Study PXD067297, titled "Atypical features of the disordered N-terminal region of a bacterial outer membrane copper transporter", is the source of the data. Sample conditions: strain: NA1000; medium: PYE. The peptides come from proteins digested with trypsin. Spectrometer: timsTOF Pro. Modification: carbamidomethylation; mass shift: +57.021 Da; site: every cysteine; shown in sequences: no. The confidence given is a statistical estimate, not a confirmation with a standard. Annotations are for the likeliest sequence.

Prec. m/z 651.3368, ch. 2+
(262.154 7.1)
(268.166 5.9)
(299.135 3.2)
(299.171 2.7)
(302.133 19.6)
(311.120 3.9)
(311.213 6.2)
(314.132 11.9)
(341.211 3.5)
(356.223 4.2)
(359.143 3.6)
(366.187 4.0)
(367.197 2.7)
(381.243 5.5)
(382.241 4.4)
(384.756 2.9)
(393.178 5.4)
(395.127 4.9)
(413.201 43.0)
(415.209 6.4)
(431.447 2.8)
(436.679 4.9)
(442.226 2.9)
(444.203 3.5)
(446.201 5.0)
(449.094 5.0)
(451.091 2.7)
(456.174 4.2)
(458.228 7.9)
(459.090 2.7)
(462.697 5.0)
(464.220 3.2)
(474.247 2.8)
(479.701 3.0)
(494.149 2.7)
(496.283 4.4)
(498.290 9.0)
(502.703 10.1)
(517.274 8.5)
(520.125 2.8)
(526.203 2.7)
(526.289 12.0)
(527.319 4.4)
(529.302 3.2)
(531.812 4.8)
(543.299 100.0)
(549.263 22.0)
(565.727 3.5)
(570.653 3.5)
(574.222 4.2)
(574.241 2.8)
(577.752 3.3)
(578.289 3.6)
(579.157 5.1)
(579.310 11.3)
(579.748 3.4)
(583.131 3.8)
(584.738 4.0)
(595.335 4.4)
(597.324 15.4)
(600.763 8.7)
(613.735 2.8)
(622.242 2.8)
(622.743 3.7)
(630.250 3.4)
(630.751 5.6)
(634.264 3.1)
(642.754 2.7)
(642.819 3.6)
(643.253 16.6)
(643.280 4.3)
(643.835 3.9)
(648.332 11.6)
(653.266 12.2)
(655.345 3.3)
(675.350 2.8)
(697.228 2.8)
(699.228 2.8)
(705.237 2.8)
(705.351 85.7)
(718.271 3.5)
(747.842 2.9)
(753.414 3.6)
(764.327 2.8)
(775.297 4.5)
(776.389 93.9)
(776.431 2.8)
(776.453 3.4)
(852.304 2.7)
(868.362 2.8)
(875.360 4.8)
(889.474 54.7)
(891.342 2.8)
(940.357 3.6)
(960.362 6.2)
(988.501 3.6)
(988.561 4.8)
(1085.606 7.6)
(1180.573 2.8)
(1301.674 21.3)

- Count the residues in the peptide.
  It has 13 residues.

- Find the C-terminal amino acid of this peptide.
  The residue is arginine (R).

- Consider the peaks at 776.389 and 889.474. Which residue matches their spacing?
  The gap is 113.085, which matches leucine or isoleucine (L/I), residue mass 113.084.

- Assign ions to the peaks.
  y11++ at 543.299, y8 at 776.389, y7 at 705.351, y9 at 889.474, b4 at 413.201, y5 at 549.263, prec at 1301.674, b6 at 597.324, b5 at 526.289, b3 at 314.132, y6 at 648.332, b6-H2O at 579.310, a5 at 498.290, y11 at 1085.606, y2 at 262.154, prec-NH3++ at 642.819, b8 at 753.414

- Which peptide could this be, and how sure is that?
  TDPVIAGVTADSR
Reliability: 99%
Alternative assignments: none found

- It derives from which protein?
  UDP-N-acetylmuramoyl-L-alanyl-D-glutamate--2,6-diaminopimelate ligase (murE, Q9A595), residues 15 to 27.